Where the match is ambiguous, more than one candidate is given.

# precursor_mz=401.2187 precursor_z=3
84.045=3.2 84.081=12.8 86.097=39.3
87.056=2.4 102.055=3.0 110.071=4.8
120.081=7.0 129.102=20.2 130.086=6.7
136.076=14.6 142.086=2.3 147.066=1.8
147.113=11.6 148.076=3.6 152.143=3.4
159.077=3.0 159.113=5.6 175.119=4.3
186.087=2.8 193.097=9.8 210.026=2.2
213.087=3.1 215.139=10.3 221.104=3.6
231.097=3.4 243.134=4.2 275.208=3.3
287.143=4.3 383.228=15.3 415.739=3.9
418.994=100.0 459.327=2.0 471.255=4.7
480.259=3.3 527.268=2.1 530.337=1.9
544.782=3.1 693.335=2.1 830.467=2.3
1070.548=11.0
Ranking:
* IEEANE[Carbamidomethyl]ALKK (confidence 70%)
Neutral mass: 1200.634 Da
Ions assigned:
84.045,imm(E-18)
84.081,imm(K-17)
86.097,imm(L/I)
87.056,imm(N)
102.055,imm(E)
129.102,y1-18
130.086,y1-17
147.113,y1
215.139,a2
243.134,b2
275.208,y2
415.739,y7^2
459.327,y4
471.255,y8-18^2
480.259,y8^2
544.782,y9^2
830.467,y7
1070.548,y9-18

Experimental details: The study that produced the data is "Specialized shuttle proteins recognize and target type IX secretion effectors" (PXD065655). The material is from Flavobacterium johnsoniae. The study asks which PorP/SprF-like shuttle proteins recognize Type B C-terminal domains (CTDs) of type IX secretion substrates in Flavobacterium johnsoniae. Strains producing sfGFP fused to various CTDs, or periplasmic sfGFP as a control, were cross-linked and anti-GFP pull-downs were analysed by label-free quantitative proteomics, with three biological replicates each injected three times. Recorded for this sample: strain: CJ1827 (streptomycin-resistant derivative of ATCC 17061); material: cell lysate; medium: Casitone Yeast Extract (CYE); extract: anti-GFP co-immunoprecipitation after DSSO cross-linking. The enzyme used for digestion was trypsin. The instrument used was Q Exactive Plus. Processing: isotope clusters collapsed and converted to charge 1; other peaks left as measured.